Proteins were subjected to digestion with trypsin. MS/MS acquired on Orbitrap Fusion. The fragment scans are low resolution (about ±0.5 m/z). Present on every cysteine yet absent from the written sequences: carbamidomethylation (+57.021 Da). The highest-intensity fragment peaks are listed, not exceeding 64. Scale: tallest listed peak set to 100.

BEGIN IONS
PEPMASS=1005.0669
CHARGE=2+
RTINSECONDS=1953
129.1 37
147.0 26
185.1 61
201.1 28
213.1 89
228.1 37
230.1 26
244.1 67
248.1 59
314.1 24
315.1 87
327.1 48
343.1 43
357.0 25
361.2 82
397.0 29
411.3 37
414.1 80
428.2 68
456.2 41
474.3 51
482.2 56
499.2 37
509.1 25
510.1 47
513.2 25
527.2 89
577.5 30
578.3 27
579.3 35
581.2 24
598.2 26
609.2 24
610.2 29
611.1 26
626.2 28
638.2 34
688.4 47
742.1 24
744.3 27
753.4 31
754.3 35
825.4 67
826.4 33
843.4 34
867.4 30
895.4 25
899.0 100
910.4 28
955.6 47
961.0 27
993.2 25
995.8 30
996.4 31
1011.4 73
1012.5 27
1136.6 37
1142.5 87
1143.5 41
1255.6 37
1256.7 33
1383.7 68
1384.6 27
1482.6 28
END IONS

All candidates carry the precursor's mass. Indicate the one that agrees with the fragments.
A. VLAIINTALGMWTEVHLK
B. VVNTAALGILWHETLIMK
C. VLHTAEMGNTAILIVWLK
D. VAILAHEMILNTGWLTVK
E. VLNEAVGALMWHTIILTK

The answer is E. Matched ions (b and y): 7 for A, 5 for B, 5 for C, 4 for D and 21 for E.

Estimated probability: 0.99
Fragment annotation:
m/z 899.0: y16++
m/z 213.1: b2
m/z 527.2: b5
m/z 1142.5: y9
m/z 361.2: y3
m/z 1011.4: y8
m/z 428.2: a4
m/z 1383.7: y12
m/z 825.4: y7
m/z 185.1: a2
m/z 248.1: y2
m/z 474.3: y4
m/z 327.1: b3
m/z 688.4: y6
m/z 955.6: y17++
m/z 1143.5: y9 isotope
m/z 456.2: b4
m/z 499.2: a5
m/z 1255.6: y10
m/z 129.1: y1-H2O
m/z 754.3: b8
m/z 826.4: y7 isotope
m/z 1256.7: y10 isotope
m/z 996.4: parent-H2O++
m/z 867.4: b9
m/z 626.2: b6
m/z 1482.6: y13
m/z 1012.5: y8 isotope
m/z 1384.6: y12 isotope
m/z 598.2: a6
m/z 147.0: y1
m/z 230.1: y2-H2O
m/z 509.1: b5-H2O
m/z 742.1: y13++
m/z 609.2: b6-NH3